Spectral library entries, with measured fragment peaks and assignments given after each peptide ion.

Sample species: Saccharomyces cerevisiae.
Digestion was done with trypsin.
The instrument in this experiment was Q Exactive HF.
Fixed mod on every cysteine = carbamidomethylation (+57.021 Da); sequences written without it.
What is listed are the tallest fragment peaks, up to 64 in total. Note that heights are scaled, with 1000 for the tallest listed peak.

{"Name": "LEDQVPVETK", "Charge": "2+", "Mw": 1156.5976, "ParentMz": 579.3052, "mass_to_charge": [84.081, 86.097, 101.071, 102.055, 110.072, 120.081, 127.087, 129.102, 133.061, 136.076, 147.113, 152.107, 155.082, 159.076, 169.133, 175.119, 183.113, 185.092, 195.113, 197.128, 200.139, 201.123, 203.102, 213.086, 215.139, 226.082, 227.066, 234.145, 235.119, 240.134, 242.186, 243.134, 244.093, 248.160, 251.149, 258.109, 261.156, 275.207, 288.119, 312.155, 314.169, 323.168, 326.171, 341.181, 343.160, 355.125, 358.159, 359.192, 371.191, 375.186, 377.203, 401.203, 409.208, 427.219, 459.327, 474.266, 555.312, 572.283, 573.324, 587.351, 645.393, 672.393, 758.478, 871.563], "abundance": [294, 1000, 105, 203, 321, 122, 31, 545, 81, 383, 249, 25, 29, 367, 258, 86, 36, 79, 25, 302, 35, 36, 85, 31, 539, 31, 60, 28, 41, 28, 29, 270, 298, 172, 70, 171, 101, 81, 201, 27, 29, 28, 279, 28, 74, 68, 28, 219, 103, 34, 91, 34, 27, 113, 40, 95, 34, 42, 581, 95, 224, 90, 127, 31], "assignment": ["imm(K-NH3)", "imm(L/I)", "imm(Q)", "imm(E)", "", "", "", "y1-H2O", "", "", "y1", "", "", "", "", "", "", "", "", "", "", "", "", "", "a2", "", "", "", "", "", "", "b2", "", "y2", "", "", "", "", "", "", "", "", "internal-PVE", "", "internal-DQV", "", "b3", "y3-H2O", "", "", "y3", "", "", "internal-PVET", "", "", "y5-H2O", "", "y5", "", "", "y6", "", ""]}
P(correct): 99%

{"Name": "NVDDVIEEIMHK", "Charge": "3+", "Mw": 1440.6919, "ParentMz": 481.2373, "mass_to_charge": [107.399, 110.072, 120.081, 127.087, 129.102, 140.278, 141.102, 147.113, 152.071, 156.077, 159.076, 168.350, 169.097, 185.055, 186.124, 197.092, 214.119, 230.078, 231.061, 234.145, 241.112, 243.135, 251.150, 253.916, 259.092, 266.161, 269.107, 284.171, 295.092, 322.187, 330.129, 340.114, 343.161, 347.230, 356.143, 372.175, 380.206, 397.207, 398.217, 410.118, 415.212, 444.172, 469.258, 472.206, 509.187, 528.297, 585.083, 631.356, 639.329, 657.336, 768.371, 786.380, 815.471, 834.537, 1254.434], "abundance": [84, 960, 88, 389, 469, 79, 392, 244, 127, 142, 717, 64, 264, 163, 1000, 107, 270, 129, 544, 99, 103, 125, 90, 66, 99, 407, 484, 598, 94, 134, 271, 98, 111, 108, 67, 155, 109, 80, 96, 286, 347, 90, 78, 70, 162, 103, 68, 133, 116, 106, 107, 307, 93, 66, 94], "assignment": ["", "imm(H)", "", "", "y1-H2O", "", "", "y1", "", "", "", "", "", "", "a2", "b2-NH3", "b2", "", "", "", "", "", "", "", "", "y2-H2O", "", "y2", "", "", "internal-VDD", "", "", "", "", "internal-IEE", "", "", "", "", "y3", "b4", "", "", "", "y4", "", "", "y5-H2O", "y5", "y6-H2O", "y6", "", "", ""]}
P(correct): 99%